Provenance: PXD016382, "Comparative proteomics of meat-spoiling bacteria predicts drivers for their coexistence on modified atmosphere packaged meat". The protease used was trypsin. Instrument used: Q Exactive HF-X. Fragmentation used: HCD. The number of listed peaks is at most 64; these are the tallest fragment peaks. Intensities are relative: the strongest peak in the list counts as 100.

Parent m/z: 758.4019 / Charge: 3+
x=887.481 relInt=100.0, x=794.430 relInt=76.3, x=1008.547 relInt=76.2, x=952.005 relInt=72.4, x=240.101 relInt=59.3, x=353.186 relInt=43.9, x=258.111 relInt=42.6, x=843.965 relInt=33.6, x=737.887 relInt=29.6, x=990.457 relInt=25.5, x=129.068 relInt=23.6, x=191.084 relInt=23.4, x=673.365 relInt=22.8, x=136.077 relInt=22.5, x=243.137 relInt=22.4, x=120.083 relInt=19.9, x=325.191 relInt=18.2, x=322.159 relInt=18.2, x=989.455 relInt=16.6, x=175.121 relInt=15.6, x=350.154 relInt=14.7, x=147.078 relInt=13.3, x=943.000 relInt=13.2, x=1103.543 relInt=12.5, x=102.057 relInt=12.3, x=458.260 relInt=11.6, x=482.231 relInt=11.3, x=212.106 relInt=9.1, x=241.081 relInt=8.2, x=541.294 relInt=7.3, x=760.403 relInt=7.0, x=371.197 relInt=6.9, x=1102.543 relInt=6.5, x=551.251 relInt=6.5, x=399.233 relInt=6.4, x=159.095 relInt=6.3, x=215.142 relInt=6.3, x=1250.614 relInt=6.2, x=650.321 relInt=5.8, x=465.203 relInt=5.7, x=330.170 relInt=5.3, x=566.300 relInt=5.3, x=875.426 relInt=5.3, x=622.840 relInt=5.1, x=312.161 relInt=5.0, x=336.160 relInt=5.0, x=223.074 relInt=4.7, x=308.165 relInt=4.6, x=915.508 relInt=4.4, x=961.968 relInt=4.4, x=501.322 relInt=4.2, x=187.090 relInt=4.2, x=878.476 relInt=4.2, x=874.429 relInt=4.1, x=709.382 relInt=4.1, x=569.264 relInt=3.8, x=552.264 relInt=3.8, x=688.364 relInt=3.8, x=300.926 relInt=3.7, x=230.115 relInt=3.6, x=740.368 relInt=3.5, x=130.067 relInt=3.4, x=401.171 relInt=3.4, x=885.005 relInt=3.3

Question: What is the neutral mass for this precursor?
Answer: (m/z − 1.00728) × 3 = 2272.184 Da.

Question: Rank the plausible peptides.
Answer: EQLESVLETLTDREENVLR (99%)

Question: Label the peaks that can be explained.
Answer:
887.481,y15^2
794.430,y13^2
1008.547,y17^2
952.005,y16^2
240.101,b2-H2O
353.186,b3-H2O
258.111,b2
843.965,y14^2
737.887,y12^2
673.365,y11^2
243.137,int(LE)
175.121,y1
943.000,y16-H2O^2
102.057,a1
458.260,y7^2
482.231,b4-H2O
371.197,b3
215.142,int(TL)
330.170,int(LES)
566.300,y9^2
622.840,y10^2
312.161,int(LES-H2O)
915.508,y7
501.322,y4
878.476,y15-H2O^2
569.264,b5-H2O
230.115,a2

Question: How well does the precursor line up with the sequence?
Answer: By calculation the m/z is 758.3922, which means an error of +12.8 ppm.